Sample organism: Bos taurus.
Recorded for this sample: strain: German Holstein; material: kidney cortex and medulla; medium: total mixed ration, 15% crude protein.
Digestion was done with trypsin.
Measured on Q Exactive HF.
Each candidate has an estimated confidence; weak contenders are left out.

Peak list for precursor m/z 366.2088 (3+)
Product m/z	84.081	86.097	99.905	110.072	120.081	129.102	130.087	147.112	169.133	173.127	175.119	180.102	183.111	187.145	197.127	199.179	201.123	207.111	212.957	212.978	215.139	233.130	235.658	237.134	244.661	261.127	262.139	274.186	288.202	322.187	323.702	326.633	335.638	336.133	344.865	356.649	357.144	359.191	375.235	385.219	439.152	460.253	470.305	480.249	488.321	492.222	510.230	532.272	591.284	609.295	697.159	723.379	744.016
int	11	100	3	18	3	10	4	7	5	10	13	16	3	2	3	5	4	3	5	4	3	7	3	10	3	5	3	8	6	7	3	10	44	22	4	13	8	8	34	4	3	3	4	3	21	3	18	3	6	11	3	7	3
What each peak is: 175.119 y1 +R | 274.186 y2 +V | 375.235 y3 +T | 488.321 y4 +L | 244.661 y4^2 | 237.134 b2 +VH | 510.230 b5 +TDG | 609.295 b6 +V | 470.305 y4-H2O | 235.658 y4-H2O^2 | 492.222 b5-H2O | 591.284 b6-H2O | 173.127 int. TV-CO | 183.111 int. TV-H2O | 187.145 int. LT-CO | 197.127 int. LT-H2O | 201.123 int. TV | 215.139 int. LT | 86.097 imm(L/I) | 110.072 imm(H)
Match: VHTDGVLTVR
Match confidence: 0.99
Modified residues: none
Protein: Cadherin-1 (CDH1, Q6R8F2)
Residues: 77-86
Organism: Bos taurus
Measured neutral mass: 1095.605 Da